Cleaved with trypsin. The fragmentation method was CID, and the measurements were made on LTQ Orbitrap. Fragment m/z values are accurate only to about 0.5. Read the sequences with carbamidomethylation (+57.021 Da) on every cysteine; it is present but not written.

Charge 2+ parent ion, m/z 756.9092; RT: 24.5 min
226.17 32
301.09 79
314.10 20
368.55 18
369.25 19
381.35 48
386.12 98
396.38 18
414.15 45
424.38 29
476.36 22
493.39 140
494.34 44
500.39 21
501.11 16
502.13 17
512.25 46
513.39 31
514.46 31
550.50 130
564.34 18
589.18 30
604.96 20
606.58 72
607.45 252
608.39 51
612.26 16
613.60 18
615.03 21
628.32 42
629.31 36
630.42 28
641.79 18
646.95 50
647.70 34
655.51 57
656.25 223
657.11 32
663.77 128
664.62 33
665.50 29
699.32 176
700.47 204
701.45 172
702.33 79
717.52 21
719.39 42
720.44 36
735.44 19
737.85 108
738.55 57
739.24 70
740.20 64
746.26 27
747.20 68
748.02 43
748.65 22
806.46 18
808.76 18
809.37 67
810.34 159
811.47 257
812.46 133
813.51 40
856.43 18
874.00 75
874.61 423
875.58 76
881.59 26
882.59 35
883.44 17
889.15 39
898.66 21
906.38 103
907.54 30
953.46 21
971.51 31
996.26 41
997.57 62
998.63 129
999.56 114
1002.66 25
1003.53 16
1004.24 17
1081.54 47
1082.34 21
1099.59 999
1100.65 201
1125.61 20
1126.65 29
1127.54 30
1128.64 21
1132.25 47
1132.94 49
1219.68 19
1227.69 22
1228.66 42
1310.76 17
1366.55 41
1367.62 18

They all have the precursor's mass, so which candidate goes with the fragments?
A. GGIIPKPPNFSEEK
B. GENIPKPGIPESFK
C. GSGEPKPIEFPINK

Select B (GENIPKPGIPESFK).

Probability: 99%
Ions assigned:
m/z 301.09: b3
m/z 381.35: y3
m/z 386.12: a4
m/z 414.15: b4
m/z 550.50: y10²⁺
m/z 589.18: y5-H2O
m/z 607.45: y5
m/z 608.39: y5+i
m/z 663.77: y12²⁺
m/z 874.61: y8
m/z 875.58: y8+i
m/z 906.38: b9
m/z 907.54: b9+i
m/z 1002.66: y9
m/z 1081.54: y10-H2O
m/z 1082.34: y10-H2O+i
m/z 1099.59: y10
m/z 1100.65: y10+i
m/z 1366.55: b13
m/z 1367.62: b13+i